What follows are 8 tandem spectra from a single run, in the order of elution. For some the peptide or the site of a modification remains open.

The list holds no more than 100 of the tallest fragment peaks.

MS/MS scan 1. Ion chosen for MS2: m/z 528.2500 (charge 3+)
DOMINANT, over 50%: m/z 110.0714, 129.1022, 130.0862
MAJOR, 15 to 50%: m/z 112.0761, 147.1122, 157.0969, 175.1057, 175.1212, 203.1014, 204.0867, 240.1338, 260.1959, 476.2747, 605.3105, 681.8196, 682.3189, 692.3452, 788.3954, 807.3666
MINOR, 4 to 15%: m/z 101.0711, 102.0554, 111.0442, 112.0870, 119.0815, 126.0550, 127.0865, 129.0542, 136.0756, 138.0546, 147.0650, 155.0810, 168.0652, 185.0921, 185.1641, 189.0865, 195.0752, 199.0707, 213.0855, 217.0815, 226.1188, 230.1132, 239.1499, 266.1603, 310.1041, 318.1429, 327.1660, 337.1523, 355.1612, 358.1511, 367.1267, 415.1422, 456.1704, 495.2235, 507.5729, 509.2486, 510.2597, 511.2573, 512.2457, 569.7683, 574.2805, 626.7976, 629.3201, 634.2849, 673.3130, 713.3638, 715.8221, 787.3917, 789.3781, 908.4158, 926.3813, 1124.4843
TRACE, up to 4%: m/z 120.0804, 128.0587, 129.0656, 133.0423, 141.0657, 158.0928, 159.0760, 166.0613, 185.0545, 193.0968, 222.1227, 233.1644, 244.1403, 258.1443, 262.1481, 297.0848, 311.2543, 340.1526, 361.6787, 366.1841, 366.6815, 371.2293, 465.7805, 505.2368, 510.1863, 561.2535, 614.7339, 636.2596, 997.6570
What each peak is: 147.1122: y1, 260.1959: y2, 476.2747: y4, 605.3105: y5, 692.3452: y6, 807.3666: y7, 908.4158: y8, 505.2368: y9^2, 1124.4843: y10, 626.7976: y11^2, 203.1014: b2, 574.2805: b5, 129.1022: y1-H2O, 130.0862: y1-NH3, 371.2293: y3-H2O, 681.8196: y12-H2O^2, 682.3189: y12-NH3^2, 185.0921: b2-H2O, 175.1057: a2, 101.0711: immonium Q, 102.0554: immonium E
Proposed peptide: TTQKDTTDSESELK
How sure: 0.90

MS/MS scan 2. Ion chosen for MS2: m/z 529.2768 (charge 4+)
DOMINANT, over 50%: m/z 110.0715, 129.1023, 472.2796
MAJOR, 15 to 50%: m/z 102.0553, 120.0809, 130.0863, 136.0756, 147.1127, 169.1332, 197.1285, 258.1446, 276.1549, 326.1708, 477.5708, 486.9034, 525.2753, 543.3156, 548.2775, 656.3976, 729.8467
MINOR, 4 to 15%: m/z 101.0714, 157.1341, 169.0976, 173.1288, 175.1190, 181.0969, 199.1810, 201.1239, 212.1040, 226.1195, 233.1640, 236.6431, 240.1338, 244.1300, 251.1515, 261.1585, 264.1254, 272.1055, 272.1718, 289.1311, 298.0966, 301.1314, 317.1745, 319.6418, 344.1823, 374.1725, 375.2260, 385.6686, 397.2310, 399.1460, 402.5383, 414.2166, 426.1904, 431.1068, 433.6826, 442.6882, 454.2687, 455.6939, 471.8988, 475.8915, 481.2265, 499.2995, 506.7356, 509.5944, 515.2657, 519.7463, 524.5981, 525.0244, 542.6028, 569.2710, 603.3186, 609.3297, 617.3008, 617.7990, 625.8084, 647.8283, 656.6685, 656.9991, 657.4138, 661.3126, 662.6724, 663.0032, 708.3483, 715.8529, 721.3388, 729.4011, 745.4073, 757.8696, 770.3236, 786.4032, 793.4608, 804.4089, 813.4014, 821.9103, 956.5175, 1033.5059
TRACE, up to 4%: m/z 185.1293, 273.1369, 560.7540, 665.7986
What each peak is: 147.1127: y1, 276.1549: y2, 375.2260: y3, 472.2796: y4, 236.6431: y4^2, 543.3156: y5, 656.3976: y6, 793.4608: y7, 397.2310: y7^2, 956.5175: y8, 609.3297: y15^3, 662.6724: y16^3, 289.1311: b2, 426.1904: b3, 264.1254: b4^2, 770.3236: b6, 385.6686: b6^2, 661.3126: b10^2, 729.8467: b11^2, 486.9034: b11^3, 786.4032: b12^2, 524.5981: b12^3, 821.9103: b13^2, 548.2775: b13^3, 656.6685: b16^3, 129.1023: y1-H2O, 130.0863: y1-NH3, 258.1446: y2-H2O, 454.2687: y4-H2O, 272.1055: b2-NH3, 319.6418: b5-NH3^2, 721.3388: b11-NH3^2, 813.4014: b13-NH3^2, 525.0244: prec-NH3^4, 157.1341: int(LA-CO), 169.0976: int(AP), 169.1332: int(PV-CO), 185.1293: int(LA), 197.1285: int(PV), 233.1640: int(FI-CO), 244.1300: int(DK), 251.1515: int(HL), 261.1585: int(FI), 273.1369: int(YH-CO), 298.0966: int(C[Carbamidomethyl]H), 301.1314: int(YH), 326.1708: int(PVE), 399.1460: int(C[Carbamidomethyl]HT), 414.2166: int(IYH), 101.0714: immonium Q, 102.0553: immonium E, 110.0715: immonium H, 120.0809: immonium F, 136.0756: immonium Y, 525.2753: prec-NH3^4 isotope, 656.9991: b16^3 isotope, 663.0032: y16^3 isotope
Proposed peptide: KC[Carbamidomethyl]HTQDKFIYHLAPVEK
How sure: 0.99

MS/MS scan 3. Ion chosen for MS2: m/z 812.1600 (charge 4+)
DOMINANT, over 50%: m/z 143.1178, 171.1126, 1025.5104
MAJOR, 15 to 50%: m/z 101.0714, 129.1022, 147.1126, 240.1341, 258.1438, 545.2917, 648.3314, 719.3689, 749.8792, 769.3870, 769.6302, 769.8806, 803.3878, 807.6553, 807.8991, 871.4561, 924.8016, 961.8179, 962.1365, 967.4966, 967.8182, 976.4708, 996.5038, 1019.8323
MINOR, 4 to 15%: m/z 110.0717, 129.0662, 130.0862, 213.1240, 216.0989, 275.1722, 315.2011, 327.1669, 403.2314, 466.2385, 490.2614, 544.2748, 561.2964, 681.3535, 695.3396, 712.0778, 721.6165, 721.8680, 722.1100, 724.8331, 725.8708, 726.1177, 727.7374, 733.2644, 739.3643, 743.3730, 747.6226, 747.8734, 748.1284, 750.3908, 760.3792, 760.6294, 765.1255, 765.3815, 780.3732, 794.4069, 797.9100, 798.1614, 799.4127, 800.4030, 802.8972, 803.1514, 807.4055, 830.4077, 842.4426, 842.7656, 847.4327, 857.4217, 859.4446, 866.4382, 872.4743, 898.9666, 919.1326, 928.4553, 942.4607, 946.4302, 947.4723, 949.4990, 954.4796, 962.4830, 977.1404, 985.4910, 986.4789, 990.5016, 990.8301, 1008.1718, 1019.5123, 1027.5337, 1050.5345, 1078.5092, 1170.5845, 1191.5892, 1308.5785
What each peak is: 147.1126: y1, 275.1722: y2, 403.2314: y4, 490.2614: y5, 561.2964: y6, 648.3314: y7, 719.3689: y8, 847.4327: y9, 976.4708: y10, 1191.5892: y12, 681.3535: y14^2, 749.8792: y15^2, 799.4127: y16^2, 727.7374: y20^3, 842.4426: y23^3, 871.4561: y24^3, 924.8016: y25^3, 967.4966: y26^3, 996.5038: y27^3, 747.6226: y27^4, 1025.5104: y28^3, 769.3870: y28^4, 171.1126: b2, 258.1438: b3, 942.4607: b16^2, 1027.5337: b18^2, 842.7656: b22^3, 866.4382: b23^3, 919.1326: b25^3, 990.8301: b28^3, 129.1022: y1-H2O, 130.0862: y1-NH3, 544.2748: y6-NH3, 830.4077: y9-NH3, 240.1341: b3-H2O, 327.1669: b4-H2O, 143.1178: a2, 807.4055: prec-H2O^4, 807.6553: prec-NH3^4, 129.0662: int(GA), 216.0989: int(SQ), 101.0714: immonium Q, 110.0717: immonium H, 747.8734: y27^4 isotope, 748.1284: y27^4 2nd isotope, 807.8991: prec-NH3^4 isotope
Proposed peptide: GLSSQC[Carbamidomethyl]SNTEKRLWVHGLSKEQASASGAQK as its M+1 isotope
How sure: 0.90

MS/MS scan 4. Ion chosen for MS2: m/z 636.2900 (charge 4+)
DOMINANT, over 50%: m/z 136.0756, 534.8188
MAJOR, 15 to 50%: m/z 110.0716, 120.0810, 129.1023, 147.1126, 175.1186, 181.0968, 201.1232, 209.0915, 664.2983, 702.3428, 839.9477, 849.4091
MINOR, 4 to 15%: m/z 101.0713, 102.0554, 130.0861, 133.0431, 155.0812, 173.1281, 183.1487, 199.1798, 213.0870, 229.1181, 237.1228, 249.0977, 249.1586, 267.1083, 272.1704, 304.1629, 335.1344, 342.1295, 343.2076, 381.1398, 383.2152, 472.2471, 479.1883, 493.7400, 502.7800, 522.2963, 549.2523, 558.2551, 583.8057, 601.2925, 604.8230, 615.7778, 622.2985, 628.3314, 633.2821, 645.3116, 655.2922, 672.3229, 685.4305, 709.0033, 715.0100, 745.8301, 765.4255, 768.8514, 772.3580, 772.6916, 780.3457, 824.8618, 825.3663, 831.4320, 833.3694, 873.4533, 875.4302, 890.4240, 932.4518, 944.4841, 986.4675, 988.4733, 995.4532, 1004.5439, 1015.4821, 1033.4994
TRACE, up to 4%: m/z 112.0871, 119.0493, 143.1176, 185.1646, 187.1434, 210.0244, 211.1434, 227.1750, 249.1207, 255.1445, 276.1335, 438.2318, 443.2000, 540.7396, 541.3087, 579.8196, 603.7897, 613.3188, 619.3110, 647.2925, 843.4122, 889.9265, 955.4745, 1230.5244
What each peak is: 175.1186: y1, 272.1704: y2, 343.2076: y3, 472.2471: y4, 601.2925: y5, 702.3428: y6, 849.4091: y7, 986.4675: y8, 493.7400: y8^2, 558.2551: y9^2, 1230.5244: y10, 615.7778: y10^2, 664.2983: y11^2, 443.2000: y11^3, 745.8301: y12^2, 824.8618: y14^2, 672.3229: y17^3, 715.0100: y18^3, 772.3580: y20^3, 255.1445: y2-NH3, 549.2523: y9-H2O^2, 655.2922: y11-H2O^2, 209.0915: b2-H2O, 381.1398: b4-H2O, 875.4302: b8-H2O, 932.4518: b9-H2O, 1033.4994: b10-H2O, 102.0554: a1, 155.0812: int(PG), 183.1487: int(PL-CO), 211.1434: int(PL), 213.0870: int(PD), 249.0977: int(EH-H2O), 249.1207: int(FT), 267.1083: int(EH), 342.1295: int(PDE), 479.1883: int(PDEH), 101.0713: immonium Q, 110.0716: immonium H, 112.0871: immonium R-NH3, 120.0810: immonium F, 136.0756: immonium Y, 772.6916: y20^3 isotope, 825.3663: y14^2 isotope
Proposed peptide: EPGDQRPLGTYPDEHFTEEAPR as its M+1 isotope
How sure: 0.85

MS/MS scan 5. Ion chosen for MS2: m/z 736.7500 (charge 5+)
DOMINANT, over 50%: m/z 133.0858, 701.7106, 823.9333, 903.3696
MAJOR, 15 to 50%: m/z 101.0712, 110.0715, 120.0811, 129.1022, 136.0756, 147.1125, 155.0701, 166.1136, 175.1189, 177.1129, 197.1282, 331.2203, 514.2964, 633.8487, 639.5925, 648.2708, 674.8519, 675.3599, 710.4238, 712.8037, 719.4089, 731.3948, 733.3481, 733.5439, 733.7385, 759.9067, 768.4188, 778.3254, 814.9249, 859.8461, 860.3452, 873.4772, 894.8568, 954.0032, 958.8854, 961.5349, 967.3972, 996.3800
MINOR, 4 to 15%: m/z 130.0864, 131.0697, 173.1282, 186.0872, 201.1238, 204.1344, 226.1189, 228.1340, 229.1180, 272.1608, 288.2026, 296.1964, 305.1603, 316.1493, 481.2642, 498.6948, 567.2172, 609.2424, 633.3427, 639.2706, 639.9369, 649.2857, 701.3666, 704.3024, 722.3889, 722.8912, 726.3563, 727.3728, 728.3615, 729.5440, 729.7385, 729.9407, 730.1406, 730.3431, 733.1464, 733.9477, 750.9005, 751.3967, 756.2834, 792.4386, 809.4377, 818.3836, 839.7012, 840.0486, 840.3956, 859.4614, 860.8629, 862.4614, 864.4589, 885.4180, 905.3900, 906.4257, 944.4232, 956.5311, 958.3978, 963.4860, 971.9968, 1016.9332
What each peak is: 175.1189: y1, 331.2203: y2, 166.1136: y2^2, 712.8037: y11^2, 778.3254: y12^2, 859.8461: y13^2, 903.3696: y14^2, 967.3972: y15^2, 1016.9332: y16^2, 567.2172: b5, 674.8519: b12^2, 731.3948: b13^2, 759.9067: b14^2, 823.9333: b15^2, 873.4772: b16^2, 818.3836: y7-NH3, 639.2706: y10-H2O^2, 894.8568: y14-NH3^2, 958.3978: y15-H2O^2, 958.8854: y15-NH3^2, 722.3889: b13-H2O^2, 750.9005: b14-H2O^2, 751.3967: b14-NH3^2, 814.9249: b15-H2O^2, 864.4589: b16-H2O^2, 733.1464: prec-NH3^5, 101.0712: immonium Q, 110.0715: immonium H, 136.0756: immonium Y, 675.3599: b12^2 isotope, 722.8912: b13-H2O^2 isotope, 733.3481: prec-NH3^5 isotope, 733.5439: prec-NH3^5 2nd isotope, 733.7385: prec-NH3^5 3rd isotope, 860.3452: y13^2 isotope
Proposed peptide: ENAHDKIRPISSIGQVQSYMEHYC[Carbamidomethyl]NSSTDRR as its M+1 isotope
How sure: 0.90

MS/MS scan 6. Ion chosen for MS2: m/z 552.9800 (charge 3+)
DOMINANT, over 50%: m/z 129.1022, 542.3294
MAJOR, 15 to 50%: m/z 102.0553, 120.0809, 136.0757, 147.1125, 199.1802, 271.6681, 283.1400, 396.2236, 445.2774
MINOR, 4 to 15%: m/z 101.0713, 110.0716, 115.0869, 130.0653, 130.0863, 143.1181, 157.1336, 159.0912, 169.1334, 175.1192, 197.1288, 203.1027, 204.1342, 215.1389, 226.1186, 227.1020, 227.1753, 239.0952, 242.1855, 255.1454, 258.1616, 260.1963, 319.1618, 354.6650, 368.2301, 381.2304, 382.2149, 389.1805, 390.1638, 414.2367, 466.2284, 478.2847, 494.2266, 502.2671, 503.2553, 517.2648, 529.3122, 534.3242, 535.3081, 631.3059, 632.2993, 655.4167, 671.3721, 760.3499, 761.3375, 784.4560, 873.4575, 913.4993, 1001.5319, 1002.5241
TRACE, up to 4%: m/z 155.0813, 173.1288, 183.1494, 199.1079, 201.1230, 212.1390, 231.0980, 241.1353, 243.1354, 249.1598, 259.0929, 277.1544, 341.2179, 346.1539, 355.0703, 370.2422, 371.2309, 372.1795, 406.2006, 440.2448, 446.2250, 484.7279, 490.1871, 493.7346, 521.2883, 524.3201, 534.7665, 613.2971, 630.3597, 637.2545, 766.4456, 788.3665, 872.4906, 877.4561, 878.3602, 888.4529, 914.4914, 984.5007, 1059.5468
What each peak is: 147.1125: y1, 260.1963: y2, 445.2774: y4, 542.3294: y5, 271.6681: y5^2, 655.4167: y6, 784.4560: y7, 913.4993: y8, 242.1855: b2, 630.3597: b5, 872.4906: b7, 1001.5319: b8, 129.1022: y1-H2O, 130.0863: y1-NH3, 370.2422: y3-H2O, 371.2309: y3-NH3, 766.4456: y7-H2O, 984.5007: b8-NH3, 283.1400: int(PGQ), 372.1795: int(LEE), 389.1805: int(PQY), 396.2236: int(LPGQ), 502.2671: int(PQYL), 631.3059: int(PQYLE), 760.3499: int(PQYLEE), 101.0713: immonium Q, 102.0553: immonium E, 136.0757: immonium Y
Proposed peptide: LKPQYLEELPGQLK as its M+1 isotope
How sure: 0.70
Competing matches: LKPQ[Deamidated]YLEELPGQLK (0.20)

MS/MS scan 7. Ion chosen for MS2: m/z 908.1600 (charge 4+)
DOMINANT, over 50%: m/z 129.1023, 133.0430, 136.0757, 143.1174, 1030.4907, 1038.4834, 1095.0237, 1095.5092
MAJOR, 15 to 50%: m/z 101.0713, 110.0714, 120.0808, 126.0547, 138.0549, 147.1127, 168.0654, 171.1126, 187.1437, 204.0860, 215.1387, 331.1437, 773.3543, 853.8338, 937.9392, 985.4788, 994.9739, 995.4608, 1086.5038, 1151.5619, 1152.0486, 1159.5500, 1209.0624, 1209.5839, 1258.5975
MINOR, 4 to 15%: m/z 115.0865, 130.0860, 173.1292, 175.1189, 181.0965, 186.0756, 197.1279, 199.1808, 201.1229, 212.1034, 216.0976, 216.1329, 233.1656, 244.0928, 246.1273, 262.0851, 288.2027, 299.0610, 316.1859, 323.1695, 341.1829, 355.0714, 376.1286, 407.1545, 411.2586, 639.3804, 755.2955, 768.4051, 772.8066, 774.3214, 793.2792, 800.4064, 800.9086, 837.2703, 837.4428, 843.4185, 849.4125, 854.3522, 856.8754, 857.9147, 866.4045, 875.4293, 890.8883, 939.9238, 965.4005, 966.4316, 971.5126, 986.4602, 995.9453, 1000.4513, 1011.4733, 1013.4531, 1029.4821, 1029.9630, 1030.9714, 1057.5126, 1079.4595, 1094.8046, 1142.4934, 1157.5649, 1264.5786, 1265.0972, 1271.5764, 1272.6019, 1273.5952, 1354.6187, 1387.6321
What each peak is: 147.1127: y1, 187.1437: y3^2, 639.3804: y5, 985.4788: y8, 1157.5649: y10, 800.4064: y14^2, 857.9147: y15^2, 937.9392: y16^2, 994.9739: y17^2, 1038.4834: y18^2, 1095.0237: y19^2, 1151.5619: y20^2, 1209.0624: y21^2, 1354.6187: y23^2, 171.1126: b2, 331.1437: b3, 129.1023: y1-H2O, 130.0860: y1-NH3, 849.4125: y15-NH3^2, 986.4602: y17-NH3^2, 1029.4821: y18-H2O^2, 1029.9630: y18-NH3^2, 1086.5038: y19-NH3^2, 1264.5786: y22-NH3^2, 143.1174: a2, 376.1286: int(C[Carbamidomethyl]TN), 407.1545: int(YQD), 101.0713: immonium Q, 110.0714: immonium H, 133.0430: immonium C(cam), 136.0757: immonium Y, 800.9086: y14^2 isotope
Proposed peptide: GLC[Carbamidomethyl]TNSC[Carbamidomethyl]QYQDLLSNC[Carbamidomethyl]DSLKNTAGC[Carbamidomethyl]EHELLK as its M+1 isotope
How sure: 0.90

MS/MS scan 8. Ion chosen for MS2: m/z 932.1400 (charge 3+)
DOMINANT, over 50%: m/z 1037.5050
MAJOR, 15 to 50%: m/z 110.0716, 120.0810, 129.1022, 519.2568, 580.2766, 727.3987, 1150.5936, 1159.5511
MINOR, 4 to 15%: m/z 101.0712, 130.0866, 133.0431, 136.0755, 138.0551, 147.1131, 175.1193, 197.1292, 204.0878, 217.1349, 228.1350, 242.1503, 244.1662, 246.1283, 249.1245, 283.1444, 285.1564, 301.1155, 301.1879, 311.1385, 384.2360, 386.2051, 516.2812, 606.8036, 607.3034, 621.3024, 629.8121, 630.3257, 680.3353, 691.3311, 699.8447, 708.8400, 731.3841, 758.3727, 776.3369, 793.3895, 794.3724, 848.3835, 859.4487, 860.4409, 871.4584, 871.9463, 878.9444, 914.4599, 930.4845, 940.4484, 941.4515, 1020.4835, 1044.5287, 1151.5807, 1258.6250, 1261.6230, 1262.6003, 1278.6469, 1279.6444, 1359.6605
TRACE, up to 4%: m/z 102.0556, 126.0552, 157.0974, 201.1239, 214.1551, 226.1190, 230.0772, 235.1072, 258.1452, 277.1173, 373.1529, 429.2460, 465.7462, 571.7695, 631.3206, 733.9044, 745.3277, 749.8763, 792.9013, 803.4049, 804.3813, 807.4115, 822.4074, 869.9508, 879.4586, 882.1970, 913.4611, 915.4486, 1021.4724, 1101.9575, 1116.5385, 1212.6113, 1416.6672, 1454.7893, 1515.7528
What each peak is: 147.1131: y1, 244.1662: y2, 301.1879: y3, 429.2460: y4, 516.2812: y5, 630.3257: y6, 793.3895: y7, 940.4484: y8, 1037.5050: y9, 519.2568: y9^2, 1150.5936: y10, 1278.6469: y11, 228.1350: b3, 384.2360: b4, 731.3841: b7, 859.4487: b8, 930.4845: b9, 465.7462: b9^2, 1044.5287: b10, 1159.5511: b11, 580.2766: b11^2, 1258.6250: b12, 629.8121: b12^2, 1359.6605: b13, 680.3353: b13^2, 1416.6672: b14, 708.8400: b14^2, 1515.7528: b15, 758.3727: b15^2, 822.4074: b16^2, 878.9444: b17^2, 129.1022: y1-H2O, 130.0866: y1-NH3, 1020.4835: y9-NH3, 1261.6230: y11-NH3, 631.3206: y11-NH3^2, 913.4611: b9-NH3, 571.7695: b11-NH3^2, 621.3024: b12-NH3^2, 699.8447: b14-H2O^2, 749.8763: b15-NH3^2, 869.9508: b17-H2O^2, 157.0974: int(GV), 201.1239: int(VT), 214.1551: int(QL-CO), 230.0772: int(ND), 242.1503: int(QL), 258.1452: int(VTG), 283.1444: int(FY-CO), 285.1564: int(GVQ), 301.1155: int(AND), 311.1385: int(FY), 386.2051: int(TGVQ), 101.0712: immonium Q, 120.0810: immonium F, 136.0755: immonium Y, 914.4599: b9-NH3 isotope, 941.4515: y8 isotope, 1279.6444: y11 isotope
Proposed peptide: GGLRPSYQANDVTGVQLPFYNSQGPK as its M+1 isotope
How sure: 0.90

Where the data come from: Sample species: Homo sapiens. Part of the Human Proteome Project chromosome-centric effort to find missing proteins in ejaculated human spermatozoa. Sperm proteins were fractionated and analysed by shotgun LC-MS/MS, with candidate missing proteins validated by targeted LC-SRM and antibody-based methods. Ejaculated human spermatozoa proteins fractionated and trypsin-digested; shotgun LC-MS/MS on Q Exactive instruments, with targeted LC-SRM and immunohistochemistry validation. Proteins were digested with trypsin. The peptide ions were fragmented by HCD.